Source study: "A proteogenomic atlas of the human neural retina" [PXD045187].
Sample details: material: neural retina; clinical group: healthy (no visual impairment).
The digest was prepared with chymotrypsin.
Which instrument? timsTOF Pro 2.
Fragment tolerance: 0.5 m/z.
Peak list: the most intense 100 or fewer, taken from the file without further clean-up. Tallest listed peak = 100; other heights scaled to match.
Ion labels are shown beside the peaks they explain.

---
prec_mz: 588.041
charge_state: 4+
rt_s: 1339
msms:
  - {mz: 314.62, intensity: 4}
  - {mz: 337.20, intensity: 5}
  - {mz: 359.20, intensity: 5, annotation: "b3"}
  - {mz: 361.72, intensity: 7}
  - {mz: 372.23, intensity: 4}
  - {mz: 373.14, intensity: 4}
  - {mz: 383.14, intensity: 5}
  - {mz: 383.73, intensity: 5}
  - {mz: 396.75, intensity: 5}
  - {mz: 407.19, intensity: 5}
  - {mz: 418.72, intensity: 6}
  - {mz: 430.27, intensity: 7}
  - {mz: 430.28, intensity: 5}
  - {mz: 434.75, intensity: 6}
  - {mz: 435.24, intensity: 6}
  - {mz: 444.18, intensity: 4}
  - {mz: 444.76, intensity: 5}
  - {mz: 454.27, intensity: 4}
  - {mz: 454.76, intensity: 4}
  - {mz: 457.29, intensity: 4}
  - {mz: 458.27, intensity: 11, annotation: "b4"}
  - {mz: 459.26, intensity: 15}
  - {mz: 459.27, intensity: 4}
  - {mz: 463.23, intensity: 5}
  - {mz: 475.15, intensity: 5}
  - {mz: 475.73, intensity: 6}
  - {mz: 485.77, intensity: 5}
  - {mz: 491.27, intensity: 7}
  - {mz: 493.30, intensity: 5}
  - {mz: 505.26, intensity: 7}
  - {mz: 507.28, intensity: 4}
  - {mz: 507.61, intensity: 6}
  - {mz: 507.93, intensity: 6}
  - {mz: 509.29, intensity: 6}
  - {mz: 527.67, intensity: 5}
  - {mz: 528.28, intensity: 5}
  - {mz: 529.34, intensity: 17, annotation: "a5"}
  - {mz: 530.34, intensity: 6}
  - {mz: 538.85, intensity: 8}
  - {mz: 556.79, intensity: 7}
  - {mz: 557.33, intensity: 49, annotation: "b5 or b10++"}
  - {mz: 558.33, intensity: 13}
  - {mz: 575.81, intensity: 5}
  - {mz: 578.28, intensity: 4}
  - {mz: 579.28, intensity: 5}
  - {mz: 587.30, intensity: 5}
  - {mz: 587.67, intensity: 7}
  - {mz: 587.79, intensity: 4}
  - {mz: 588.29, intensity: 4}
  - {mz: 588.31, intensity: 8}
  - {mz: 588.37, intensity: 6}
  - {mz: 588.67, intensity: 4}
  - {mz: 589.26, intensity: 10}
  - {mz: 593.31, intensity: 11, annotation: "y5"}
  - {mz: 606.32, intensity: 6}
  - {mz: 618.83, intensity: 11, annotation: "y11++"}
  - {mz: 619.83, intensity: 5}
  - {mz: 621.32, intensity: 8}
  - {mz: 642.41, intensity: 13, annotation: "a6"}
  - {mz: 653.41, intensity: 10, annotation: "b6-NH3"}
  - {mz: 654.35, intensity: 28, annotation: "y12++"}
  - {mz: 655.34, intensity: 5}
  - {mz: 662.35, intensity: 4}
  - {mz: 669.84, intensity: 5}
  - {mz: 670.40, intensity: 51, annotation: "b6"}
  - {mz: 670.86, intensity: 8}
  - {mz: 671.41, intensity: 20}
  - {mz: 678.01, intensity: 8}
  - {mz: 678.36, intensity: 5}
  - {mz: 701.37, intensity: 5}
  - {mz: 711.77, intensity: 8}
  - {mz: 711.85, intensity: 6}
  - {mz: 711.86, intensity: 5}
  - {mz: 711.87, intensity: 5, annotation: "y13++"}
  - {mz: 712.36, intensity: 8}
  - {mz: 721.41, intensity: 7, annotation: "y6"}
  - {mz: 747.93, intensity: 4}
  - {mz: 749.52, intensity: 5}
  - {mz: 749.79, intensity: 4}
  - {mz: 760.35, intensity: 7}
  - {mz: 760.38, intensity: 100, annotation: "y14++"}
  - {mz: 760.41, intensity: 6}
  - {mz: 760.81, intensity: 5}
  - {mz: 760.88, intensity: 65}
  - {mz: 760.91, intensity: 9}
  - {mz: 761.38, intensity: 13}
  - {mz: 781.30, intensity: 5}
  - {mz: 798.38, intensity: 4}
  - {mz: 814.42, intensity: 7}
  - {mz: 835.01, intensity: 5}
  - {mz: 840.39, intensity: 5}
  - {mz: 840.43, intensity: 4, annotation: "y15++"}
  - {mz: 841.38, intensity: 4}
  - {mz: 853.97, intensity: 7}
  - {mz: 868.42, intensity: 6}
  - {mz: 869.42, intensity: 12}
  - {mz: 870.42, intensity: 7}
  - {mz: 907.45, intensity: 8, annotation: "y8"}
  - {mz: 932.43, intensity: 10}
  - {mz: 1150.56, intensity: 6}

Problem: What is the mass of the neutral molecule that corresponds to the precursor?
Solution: Multiplying (m/z − 1.00728) by 4 gives a neutral mass of 2348.135 Da.

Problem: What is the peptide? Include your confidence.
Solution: SRDVVIC(cam)PDASLEDAKKEGPY
Confidence in the match: 0.99

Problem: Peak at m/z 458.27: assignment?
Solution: The peak at m/z 458.27 is assigned to b4, which represents the first 4 residues (SRDV), charge 1+.